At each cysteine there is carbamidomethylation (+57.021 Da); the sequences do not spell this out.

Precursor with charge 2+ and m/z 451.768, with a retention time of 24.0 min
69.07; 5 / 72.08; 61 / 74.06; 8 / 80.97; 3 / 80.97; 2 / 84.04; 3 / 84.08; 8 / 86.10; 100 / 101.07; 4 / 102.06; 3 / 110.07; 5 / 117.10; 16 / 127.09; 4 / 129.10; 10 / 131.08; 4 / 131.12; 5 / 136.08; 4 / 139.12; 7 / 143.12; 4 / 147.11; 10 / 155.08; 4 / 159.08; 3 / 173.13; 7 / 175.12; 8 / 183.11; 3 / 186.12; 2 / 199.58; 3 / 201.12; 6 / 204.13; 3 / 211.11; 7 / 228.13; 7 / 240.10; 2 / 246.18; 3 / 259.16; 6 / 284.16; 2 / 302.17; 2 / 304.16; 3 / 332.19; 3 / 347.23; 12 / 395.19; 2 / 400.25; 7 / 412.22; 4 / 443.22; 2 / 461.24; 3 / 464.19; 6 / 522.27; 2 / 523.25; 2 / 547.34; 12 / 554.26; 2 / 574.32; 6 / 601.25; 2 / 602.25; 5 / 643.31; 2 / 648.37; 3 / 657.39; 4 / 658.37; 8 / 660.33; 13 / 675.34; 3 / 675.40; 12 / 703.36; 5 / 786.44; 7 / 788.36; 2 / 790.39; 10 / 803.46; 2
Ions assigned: 72.08 is V immonium; 74.06 is T immonium; 84.04 is Q-17 immonium; 84.08 is K-17 immonium; 86.10 is L/I immonium; 101.07 is Q immonium; 129.10 is y1-18; 147.11 is y1; 211.11 is b2-17; 228.13 is b2; 246.18 is y2; 284.16 is SIT-18 internal; 302.17 is SIT internal; 347.23 is y3; 443.22 is b4; 547.34 is y5; 657.39 is y6-18; 658.37 is y6-17; 675.40 is y6; 786.44 is y7-17; 803.46 is y7
Ranked matches:
* VQQSITVK | 0.99
Elemental formula: C39H71N11O13; Theoretical neutral mass: 901.5233 Da; Backbone bonds with an ion: 7 of 7; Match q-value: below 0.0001
Likely interfering peptide: ISELENAK [z=2] - 201.12 is b2; 332.19 is y3; 461.24 is y4; 574.32 is y5; 703.36 is y6; 790.39 is y7

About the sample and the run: Origin (species): Schistosoma mansoni. Sample conditions: material: esophageal fragment of adult worm; time: adult, 45 days after mouse infection. The protease used was trypsin. Instrument of acquisition: Q Exactive HF.